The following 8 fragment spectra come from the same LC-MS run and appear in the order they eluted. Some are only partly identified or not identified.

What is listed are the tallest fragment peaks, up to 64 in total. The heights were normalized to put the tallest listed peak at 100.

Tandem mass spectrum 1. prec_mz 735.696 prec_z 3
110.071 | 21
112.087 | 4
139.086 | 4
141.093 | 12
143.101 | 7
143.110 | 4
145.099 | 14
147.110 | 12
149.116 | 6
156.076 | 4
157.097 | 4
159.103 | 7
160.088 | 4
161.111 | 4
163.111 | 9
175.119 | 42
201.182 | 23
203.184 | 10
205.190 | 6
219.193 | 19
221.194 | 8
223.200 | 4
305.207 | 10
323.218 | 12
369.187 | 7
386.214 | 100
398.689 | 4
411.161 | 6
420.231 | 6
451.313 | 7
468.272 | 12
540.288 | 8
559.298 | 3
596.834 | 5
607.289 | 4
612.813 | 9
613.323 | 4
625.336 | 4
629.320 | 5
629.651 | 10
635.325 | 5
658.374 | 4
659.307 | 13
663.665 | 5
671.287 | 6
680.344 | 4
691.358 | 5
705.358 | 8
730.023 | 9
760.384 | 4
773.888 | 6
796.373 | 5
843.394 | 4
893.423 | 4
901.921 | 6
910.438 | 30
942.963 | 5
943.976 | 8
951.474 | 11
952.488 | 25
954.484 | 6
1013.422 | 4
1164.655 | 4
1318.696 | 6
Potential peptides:
* [+304.2054]-N[+0.9840]RVPYGSLGC[+57.0215]HGTDPNR (confidence 99%)
Chemical formula: C85[13C]7H145N30[15N]O30S | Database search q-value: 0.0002 | Protein: Carboxypeptidase A2-like (C7M84_015306, A0A423U9K3) | Location: 265-281 | Taxon: Penaeus vannamei
Matched peaks: 110.071 [imm. H], 112.087 [imm. R-NH3], 175.119 [y1+], 369.187 [y3-NH3+], 386.214 [y3+], 398.689 [y7++], 411.161 [HGTD internal], 468.272 [b5++], 540.288 [b7++], 596.834 [b8++], 625.336 [b9++], 658.374 [b3-NH3+], 659.307 [y6+], 705.358 [b10++], 730.023 [parent-NH3+++], 773.888 [b11++], 796.373 [y7+], 893.423 [y16++], 901.921 [b14-NH3++], 910.438 [b14++], 1013.422 [y9+]

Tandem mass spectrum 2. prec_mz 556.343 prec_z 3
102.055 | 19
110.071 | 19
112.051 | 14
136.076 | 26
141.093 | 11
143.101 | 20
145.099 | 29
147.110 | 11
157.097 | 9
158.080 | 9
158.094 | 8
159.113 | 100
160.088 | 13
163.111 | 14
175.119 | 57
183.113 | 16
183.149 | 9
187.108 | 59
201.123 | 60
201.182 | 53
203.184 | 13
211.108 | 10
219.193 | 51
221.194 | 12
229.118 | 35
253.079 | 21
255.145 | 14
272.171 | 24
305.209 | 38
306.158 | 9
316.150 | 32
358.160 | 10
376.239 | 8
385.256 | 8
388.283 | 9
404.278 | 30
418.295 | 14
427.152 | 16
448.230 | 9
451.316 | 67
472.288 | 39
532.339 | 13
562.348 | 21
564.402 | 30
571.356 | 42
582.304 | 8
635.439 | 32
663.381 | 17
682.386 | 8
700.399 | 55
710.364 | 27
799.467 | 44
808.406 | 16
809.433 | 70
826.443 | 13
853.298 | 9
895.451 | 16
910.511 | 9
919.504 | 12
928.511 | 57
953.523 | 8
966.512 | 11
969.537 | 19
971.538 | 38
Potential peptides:
* DLEK[+304.2054]ELALK[+304.2054] (confidence 99%)
Chemical formula: C61[13C]14H131N17[15N]2O22 | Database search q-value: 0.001 | Protein: Uncharacterized protein (C7M84_024192, A0A423U1P7) | Location: 388-396 | Taxon: Penaeus vannamei
Matched peaks: 102.055 [imm. E], 201.123 [a2+], 211.108 [b2-H2O+], 229.118 [b2+], 358.160 [b3+], 451.316 [y1+], 564.402 [y2+], 635.439 [y3+], 919.504 [b5+]

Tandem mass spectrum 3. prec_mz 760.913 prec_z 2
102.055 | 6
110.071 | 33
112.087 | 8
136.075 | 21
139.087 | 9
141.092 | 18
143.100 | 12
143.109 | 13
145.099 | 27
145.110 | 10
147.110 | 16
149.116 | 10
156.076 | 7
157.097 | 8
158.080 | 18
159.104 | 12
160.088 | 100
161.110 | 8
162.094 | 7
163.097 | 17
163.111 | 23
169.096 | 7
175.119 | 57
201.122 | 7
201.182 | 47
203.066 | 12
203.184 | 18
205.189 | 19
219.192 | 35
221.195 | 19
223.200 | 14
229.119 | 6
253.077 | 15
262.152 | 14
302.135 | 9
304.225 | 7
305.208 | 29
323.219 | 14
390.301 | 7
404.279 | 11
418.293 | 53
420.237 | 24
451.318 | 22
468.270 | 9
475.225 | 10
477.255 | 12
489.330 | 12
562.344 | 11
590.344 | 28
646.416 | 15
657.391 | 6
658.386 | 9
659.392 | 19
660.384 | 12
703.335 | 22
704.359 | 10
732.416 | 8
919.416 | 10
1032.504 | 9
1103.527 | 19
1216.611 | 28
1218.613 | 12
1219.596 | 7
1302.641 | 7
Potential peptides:
* [+304.2054]-LALTDVEANDR (confidence 99%)
Chemical formula: C57[13C]7H109N18[15N]O23 | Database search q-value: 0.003 | Protein: 60S ribosomal protein L7a (C7M84_014824, A0A423SSD7) | Location: 249-259 | Taxon: Penaeus vannamei
Matched peaks: 102.055 [imm. E], 112.087 [imm. R-NH3], 175.119 [y1+], 390.301 [a1+], 418.293 [b1+], 475.225 [y4+], 489.330 [b2+], 703.335 [y6+], 919.416 [y8+], 1032.504 [y9+], 1103.527 [y10+]

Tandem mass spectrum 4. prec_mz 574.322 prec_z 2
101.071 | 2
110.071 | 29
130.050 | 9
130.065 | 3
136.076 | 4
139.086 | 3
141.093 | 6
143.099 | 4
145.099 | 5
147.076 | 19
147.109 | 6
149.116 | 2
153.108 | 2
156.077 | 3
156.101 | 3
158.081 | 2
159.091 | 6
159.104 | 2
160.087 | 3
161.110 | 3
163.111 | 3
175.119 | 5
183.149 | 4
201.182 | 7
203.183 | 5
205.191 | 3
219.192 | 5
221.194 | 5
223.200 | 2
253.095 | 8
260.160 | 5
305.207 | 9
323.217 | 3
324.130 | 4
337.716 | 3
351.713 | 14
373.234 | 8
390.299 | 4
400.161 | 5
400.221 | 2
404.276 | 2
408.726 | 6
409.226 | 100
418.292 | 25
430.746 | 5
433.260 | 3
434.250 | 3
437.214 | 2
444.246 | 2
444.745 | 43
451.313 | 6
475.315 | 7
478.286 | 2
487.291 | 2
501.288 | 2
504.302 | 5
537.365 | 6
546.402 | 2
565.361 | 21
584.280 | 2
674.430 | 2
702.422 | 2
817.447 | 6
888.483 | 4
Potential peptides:
* [+304.2054]-LFHDALQ (confidence 98%)
Chemical formula: C46[13C]7H82N13[15N]O14 | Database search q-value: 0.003
Matched peaks: 101.071 [imm. Q], 110.071 [imm. H], 130.050 [y1-NH3+], 147.076 [y1+], 260.160 [y2+], 324.130 [HDA internal], 390.299 [a1+], 400.161 [FHD internal], 400.221 [b4-H2O++], 409.226 [b4++], 418.292 [b1+], 437.214 [HDAL internal], 444.745 [b5++], 501.288 [b6++], 537.365 [a2+], 565.361 [b2+], 674.430 [a3+], 702.422 [b3+], 817.447 [b4+], 888.483 [b5+]

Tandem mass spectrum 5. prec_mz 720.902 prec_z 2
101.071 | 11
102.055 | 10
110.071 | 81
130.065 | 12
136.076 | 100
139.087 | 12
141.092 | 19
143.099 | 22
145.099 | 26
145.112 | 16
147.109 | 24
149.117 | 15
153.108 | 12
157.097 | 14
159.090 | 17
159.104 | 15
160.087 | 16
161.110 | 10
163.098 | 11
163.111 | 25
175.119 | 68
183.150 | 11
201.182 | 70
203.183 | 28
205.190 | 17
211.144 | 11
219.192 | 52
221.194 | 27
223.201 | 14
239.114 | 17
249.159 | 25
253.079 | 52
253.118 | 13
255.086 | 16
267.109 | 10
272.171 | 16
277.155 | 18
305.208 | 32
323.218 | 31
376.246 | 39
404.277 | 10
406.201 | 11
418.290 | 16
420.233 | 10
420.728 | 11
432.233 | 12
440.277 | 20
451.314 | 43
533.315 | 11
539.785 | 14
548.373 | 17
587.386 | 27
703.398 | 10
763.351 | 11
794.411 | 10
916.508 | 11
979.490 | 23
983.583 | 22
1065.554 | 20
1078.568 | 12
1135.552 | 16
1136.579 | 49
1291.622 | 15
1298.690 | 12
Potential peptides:
* [+304.2054]-AYAEDLSLVR (confidence 25%)
Matched peaks: 102.055 [imm. E], 136.076 [imm. Y], 175.119 [y1+], 376.246 [b1+], 587.386 [y5+], 1065.554 [y9+]

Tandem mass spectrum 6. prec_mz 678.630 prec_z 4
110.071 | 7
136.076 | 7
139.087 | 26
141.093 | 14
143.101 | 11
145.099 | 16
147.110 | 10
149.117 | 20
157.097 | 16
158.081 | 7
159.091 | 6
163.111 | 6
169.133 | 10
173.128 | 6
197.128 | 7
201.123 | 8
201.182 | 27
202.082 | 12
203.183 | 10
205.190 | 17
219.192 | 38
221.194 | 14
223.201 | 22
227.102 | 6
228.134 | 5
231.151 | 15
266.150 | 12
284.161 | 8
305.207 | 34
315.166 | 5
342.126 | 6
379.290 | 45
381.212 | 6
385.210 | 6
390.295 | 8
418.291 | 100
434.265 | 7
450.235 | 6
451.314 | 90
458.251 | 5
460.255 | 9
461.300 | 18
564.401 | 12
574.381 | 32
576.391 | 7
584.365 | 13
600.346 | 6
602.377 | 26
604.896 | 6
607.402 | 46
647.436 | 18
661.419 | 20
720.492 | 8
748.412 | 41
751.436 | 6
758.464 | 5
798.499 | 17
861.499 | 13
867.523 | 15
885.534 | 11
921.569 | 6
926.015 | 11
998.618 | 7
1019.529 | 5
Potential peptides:
* [+304.2054]-LSQDLPEDWDK[+304.2054]EPVK[+304.2054] (confidence 80%)
Matched peaks: 159.091 [imm. W], 342.126 [PED internal], 390.295 [a1+], 418.291 [b1+], 451.314 [y1+], 604.896 [y5++], 647.436 [y3+], 748.412 [b4+], 758.464 [y4-H2O+], 861.499 [b5+], 926.015 [y10++]

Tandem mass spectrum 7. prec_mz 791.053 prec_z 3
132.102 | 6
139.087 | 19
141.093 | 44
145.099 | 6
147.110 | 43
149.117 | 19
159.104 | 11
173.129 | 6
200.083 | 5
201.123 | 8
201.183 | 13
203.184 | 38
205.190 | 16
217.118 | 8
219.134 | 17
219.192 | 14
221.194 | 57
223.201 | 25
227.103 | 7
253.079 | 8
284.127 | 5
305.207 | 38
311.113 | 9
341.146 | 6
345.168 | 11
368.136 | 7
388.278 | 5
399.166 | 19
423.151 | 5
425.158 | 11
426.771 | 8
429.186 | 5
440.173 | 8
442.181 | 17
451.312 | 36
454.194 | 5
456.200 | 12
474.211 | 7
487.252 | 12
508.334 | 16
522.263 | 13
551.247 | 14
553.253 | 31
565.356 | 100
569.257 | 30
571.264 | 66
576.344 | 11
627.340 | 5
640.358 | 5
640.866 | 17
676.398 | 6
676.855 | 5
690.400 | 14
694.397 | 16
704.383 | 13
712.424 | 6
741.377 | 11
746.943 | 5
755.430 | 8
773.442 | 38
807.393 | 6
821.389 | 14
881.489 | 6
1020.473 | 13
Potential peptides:
* [+304.2054]-GC[+57.0215]PEGDK[+304.2054]EC[+57.0215]PWDISL (confidence 85%)
Chemical formula: C88[13C]14H159N25[15N]2O33S2 | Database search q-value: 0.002 | Protein: Collagen alpha-1(XVI) chain (C7M84_023330, A0A3R7PV40) | Location: 304-318 | Taxon: Penaeus vannamei
Matched peaks: 132.102 [y1+], 201.123 [y2-H2O+], 219.134 [y2+], 522.263 [b2+], 676.855 [b7++], 741.377 [b8++], 821.389 [b9++], 1020.473 [b12++]

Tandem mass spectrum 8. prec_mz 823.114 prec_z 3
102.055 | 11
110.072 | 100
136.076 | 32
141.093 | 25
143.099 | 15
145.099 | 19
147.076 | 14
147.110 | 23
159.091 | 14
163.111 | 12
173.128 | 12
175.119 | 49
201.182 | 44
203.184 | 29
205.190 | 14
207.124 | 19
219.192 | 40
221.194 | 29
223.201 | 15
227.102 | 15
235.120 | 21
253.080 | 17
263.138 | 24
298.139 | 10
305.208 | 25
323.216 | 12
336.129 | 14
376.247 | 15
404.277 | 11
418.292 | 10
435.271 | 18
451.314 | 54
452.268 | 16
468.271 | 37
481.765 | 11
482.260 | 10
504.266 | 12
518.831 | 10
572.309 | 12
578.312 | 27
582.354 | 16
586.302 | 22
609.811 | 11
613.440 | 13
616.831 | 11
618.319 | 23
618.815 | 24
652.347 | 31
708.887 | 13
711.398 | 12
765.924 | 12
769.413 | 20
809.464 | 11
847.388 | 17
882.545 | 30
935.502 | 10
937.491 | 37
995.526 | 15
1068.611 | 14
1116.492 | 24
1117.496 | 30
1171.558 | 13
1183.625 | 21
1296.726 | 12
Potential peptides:
* [+304.2054]-FIGEGEPHIDGEPGDLVIRI (confidence 55%)
Matched peaks: 102.055 [imm. E], 110.072 [imm. H], 482.260 [PGDLV internal], 586.302 [b8++], 613.440 [y5+], 708.887 [y13-NH3++], 765.924 [y14++], 882.545 [y8+], 937.491 [b6+], 1068.611 [y10+], 1183.625 [y11+], 1296.726 [y12+]

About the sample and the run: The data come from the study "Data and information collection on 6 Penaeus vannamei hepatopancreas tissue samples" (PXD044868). Source organism: Penaeus vannamei. Experimental condition: material: hepatopancreas; treatment: white spot syndrome virus infection; time: 12 h post infection. Protease used: trypsin. Spectrometer: Q Exactive HF.